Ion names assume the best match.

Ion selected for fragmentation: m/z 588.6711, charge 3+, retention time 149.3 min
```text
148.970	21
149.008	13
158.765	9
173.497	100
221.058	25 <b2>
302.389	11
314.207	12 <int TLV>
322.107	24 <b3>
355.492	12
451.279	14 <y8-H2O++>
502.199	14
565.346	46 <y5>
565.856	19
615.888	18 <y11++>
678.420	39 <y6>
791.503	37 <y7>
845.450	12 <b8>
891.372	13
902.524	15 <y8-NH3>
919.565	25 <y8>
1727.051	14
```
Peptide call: GM[Dioxidation]TLVTPLQLLLFASK - low
Neutral mass: 1762.991 Da

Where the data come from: Material from Sus scrofa was analysed. Recorded for this sample: material: small intestinal submucosa; treatment: decellularized (commercial). Digested with trypsin. The spectra were recorded on Orbitrap Fusion.